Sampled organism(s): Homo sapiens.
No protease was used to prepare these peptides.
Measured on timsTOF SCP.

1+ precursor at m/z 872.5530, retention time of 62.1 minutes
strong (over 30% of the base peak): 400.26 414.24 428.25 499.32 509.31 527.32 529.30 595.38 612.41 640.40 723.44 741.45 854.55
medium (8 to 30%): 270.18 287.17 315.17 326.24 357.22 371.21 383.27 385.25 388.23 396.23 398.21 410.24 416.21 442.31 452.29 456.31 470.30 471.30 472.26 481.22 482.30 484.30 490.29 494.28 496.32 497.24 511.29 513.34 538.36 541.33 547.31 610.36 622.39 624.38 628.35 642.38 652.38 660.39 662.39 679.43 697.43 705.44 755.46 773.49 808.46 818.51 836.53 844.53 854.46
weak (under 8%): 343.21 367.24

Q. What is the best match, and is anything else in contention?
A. VLLGSGLTI - very high

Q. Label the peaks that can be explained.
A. a7 (612.41), b6 (527.32), b7 (640.40), b6-H2O (509.31), b8-H2O (723.44), b8 (741.45), a6 (499.32), y6-H2O (529.30), y7 (660.39), b4 (383.27), b7-H2O (622.39), y7-H2O (642.38), y6 (547.31), a5 (442.31), b3 (326.24), int(LGSG) (315.17), y5 (490.29), y8-H2O (755.46), b5 (470.30), b5-H2O (452.29), y8 (773.49), y4-H2O (385.25)

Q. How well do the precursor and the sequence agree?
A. The deviation from the calculated m/z of 872.5451 is +9.0 ppm.

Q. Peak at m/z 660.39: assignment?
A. The ion observed at m/z 660.39 is y7. It represents the last 7 residues (LGSGLTI), charge 1+.

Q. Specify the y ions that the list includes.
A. y5, y6, y7 and y8.